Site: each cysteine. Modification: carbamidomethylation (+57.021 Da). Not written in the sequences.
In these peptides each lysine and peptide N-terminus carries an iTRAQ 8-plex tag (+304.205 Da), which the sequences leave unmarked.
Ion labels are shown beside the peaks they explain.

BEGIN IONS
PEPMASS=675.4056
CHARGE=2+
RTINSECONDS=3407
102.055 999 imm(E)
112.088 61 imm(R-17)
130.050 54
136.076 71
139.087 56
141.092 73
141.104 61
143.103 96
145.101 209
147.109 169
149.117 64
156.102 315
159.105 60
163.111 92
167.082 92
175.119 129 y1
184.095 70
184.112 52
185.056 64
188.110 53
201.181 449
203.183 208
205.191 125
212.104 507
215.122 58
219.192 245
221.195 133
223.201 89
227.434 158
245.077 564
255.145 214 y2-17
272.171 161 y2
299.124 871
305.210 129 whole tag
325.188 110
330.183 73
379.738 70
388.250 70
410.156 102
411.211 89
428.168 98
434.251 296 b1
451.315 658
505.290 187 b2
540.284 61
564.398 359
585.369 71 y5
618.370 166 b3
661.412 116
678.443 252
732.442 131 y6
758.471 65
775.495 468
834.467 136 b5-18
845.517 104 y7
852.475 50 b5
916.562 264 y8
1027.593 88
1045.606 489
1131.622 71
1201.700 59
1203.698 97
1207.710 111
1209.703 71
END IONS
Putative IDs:
* EAIFSLLPR | confident, 99%
Elemental formula: C56[13C]7H104N15[15N]O16
Mass error: -4.1 ppm
Matched intensity: 26%
Bond coverage: 7 of 8
Residues whose order the peaks leave open: none

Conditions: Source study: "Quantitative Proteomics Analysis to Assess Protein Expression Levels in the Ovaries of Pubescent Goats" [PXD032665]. Sample species: Capra hircus. Digested with trypsin. The spectra were recorded on Q Exactive HF.